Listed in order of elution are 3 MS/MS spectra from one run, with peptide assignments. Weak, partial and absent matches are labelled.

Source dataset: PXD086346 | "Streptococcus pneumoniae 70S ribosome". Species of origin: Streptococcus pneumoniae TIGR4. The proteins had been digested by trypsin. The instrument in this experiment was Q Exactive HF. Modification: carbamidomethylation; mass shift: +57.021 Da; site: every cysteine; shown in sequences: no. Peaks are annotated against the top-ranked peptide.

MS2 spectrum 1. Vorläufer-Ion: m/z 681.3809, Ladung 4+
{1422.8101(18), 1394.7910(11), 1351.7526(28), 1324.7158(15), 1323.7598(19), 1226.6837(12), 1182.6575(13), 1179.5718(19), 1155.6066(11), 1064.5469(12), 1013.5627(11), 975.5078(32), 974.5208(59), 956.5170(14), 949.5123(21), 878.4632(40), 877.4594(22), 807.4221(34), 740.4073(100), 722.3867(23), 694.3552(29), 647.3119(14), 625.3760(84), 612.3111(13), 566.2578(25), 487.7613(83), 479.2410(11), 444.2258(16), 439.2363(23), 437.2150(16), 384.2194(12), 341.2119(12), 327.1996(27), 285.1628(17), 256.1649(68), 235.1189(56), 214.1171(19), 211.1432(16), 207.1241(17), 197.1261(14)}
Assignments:
m/z 341.2119: y3 +PPK
m/z 625.3760: y6 +GAR
m/z 740.4073: y7 +N[Deamidated]
m/z 877.4594: y8 +H
m/z 439.2363: y8++
m/z 974.5208: y9 +P
m/z 487.7613: y9++
m/z 1013.5627: y19++
m/z 256.1649: b3 +ALA
m/z 327.1996: b4 +A
m/z 479.2410: y9-NH3++
m/z 1182.6575: b24-H2O++
m/z 197.1261: int. PV
m/z 207.1241: int. PH-CO
m/z 214.1171: int. AAA
m/z 235.1189: int. PH
Possible identities:
- ALAAAGLEVTAIRDVTPVPHN[Deamidated]GARPPK, strong
Mods: deamidation on N21 | Backbone bonds with an ion: 8 of 26 | Protein: Small ribosomal subunit protein uS11 (rpsK, P66359)

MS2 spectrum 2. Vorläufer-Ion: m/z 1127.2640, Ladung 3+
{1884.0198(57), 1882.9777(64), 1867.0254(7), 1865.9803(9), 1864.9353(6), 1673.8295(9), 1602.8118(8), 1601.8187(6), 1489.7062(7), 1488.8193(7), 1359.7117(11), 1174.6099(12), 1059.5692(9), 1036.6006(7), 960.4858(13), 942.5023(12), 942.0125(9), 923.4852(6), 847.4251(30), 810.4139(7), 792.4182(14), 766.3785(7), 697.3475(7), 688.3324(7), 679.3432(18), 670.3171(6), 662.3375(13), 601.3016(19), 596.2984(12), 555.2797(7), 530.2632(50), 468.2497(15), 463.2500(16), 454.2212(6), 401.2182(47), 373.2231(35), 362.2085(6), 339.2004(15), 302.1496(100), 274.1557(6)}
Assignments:
m/z 362.2085: y4
m/z 463.2500: y5 +T
m/z 662.3375: y7 +AQ
m/z 847.4251: y9 +GQ
m/z 1059.5692: y11 +VI
m/z 1174.6099: y12 +D
m/z 1359.7117: y14 +GK
m/z 1601.8187: y16 +LE
m/z 942.0125: y19++ +PLA
m/z 302.1496: b3 +[Delta:H(2)C(2)]-AGF
m/z 401.2182: b4 +V
m/z 530.2632: b5 +E
m/z 601.3016: b6 +A
m/z 688.3324: b7 +S
m/z 942.5023: y10-H2O
m/z 792.4182: y16-H2O++
m/z 1865.9803: y19-NH3
m/z 670.3171: b7-H2O
m/z 274.1557: a3
m/z 373.2231: a4
m/z 339.2004: int. PIQ
m/z 596.2984: int. PIQEQ
m/z 697.3475: int. PIQEQT
m/z 1602.8118: y16 isotope
Possible identities:
- [Delta:H(2)C(2)]-AGFVEASPIQEQTIPLALEGKDVIGQAQTGTGK, weak

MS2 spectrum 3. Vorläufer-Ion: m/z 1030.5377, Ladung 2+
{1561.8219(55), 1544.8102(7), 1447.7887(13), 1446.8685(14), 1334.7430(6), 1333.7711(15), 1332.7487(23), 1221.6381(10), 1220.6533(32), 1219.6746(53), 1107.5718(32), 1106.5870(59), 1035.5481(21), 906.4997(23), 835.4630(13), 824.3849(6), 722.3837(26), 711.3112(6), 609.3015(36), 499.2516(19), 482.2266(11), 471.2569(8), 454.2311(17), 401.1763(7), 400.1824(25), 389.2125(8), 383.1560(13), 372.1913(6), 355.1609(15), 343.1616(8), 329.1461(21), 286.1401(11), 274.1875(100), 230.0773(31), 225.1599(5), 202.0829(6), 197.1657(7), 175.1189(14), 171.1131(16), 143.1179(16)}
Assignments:
m/z 175.1189: y1 +R
m/z 274.1875: y2 +V
m/z 389.2125: y3 +D
m/z 609.3015: y5 +GY
m/z 722.3837: y6 +I
m/z 835.4630: y7 +I
m/z 906.4997: y8 +A
m/z 1035.5481: y9 +E
m/z 1106.5870: y10 +A
m/z 1219.6746: y11 +I
m/z 1332.7487: y12 +I
m/z 1447.7887: y13 +N[Deamidated]
m/z 1561.8219: y14 +N
m/z 171.1131: b2 +AV
m/z 286.1401: b3 +D
m/z 400.1824: b4 +N
m/z 499.2516: b5 +V
m/z 372.1913: y3-NH3
m/z 1544.8102: y14-NH3
m/z 383.1560: b4-NH3
m/z 482.2266: b5-NH3
m/z 824.3849: b8-NH3
m/z 143.1179: a2
m/z 471.2569: a5
m/z 202.0829: int. DN-CO
m/z 230.0773: int. DN
m/z 329.1461: int. VDN
m/z 343.1616: int. NN[Deamidated]I
Possible identities:
- AVDNVNN[Deamidated]IIAEAIIGYDVR, strong
- AVDNVN[Deamidated]NIIAEAIIGYDVR, very weak
The site of the modification is ambiguous.
Mods: deamidation on N7 | Backbone bonds with an ion: 16 of 18 | Protein: Enolase (eno, Q97QS2)